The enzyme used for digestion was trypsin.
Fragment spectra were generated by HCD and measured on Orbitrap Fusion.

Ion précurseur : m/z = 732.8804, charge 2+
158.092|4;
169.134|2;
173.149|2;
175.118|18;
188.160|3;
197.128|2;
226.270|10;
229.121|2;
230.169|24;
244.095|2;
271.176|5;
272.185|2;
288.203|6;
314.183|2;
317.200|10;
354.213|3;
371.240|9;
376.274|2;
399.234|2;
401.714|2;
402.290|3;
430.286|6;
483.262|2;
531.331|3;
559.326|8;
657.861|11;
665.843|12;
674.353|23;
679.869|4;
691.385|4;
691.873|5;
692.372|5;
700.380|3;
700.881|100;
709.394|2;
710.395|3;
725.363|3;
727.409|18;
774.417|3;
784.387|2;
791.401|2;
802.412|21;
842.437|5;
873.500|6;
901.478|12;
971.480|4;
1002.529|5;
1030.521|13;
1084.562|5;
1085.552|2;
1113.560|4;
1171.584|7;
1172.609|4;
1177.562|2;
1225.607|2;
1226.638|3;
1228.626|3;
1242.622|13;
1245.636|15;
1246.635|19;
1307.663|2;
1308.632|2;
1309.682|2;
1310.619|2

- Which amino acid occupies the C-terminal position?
  R, arginine.

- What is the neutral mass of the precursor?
  1463.746 Da; that is (m/z − 1.00728) times 2.

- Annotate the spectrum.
  175.118 (y1 +R); 288.203 (y2 +L); 791.401 (y6); 317.200 (b1 +[TMT6plex]-S); 430.286 (b2 +L); 559.326 (b3 +E); 674.353 (b4 +D); 802.412 (b5 +Q); 901.478 (b6 +V); 1030.521 (b7 +E); 1177.562 (b8 +M[Oxidation]); 158.092 (y1-NH3); 271.176 (y2-NH3); 371.240 (y3-CH4SO); 727.409 (y6-CH4SO); 842.437 (y7-CH4SO); 971.480 (y8-CH4SO); 1084.562 (y9-CH4SO); 1113.560 (b8-CH4SO); 1226.638 (b9-CH4SO); 402.290 (a2); 531.331 (a3); 774.417 (a5); 1002.529 (a7); 700.881 (precursor-CH4SO++); 230.169 (intact tag)

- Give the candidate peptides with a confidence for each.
  1) [TMT6plex]-SLEDQVEM[Oxidation]LR [0.99]

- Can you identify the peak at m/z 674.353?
  m/z 674.353 is b4: the first 4 residues (SLED), charge 1+.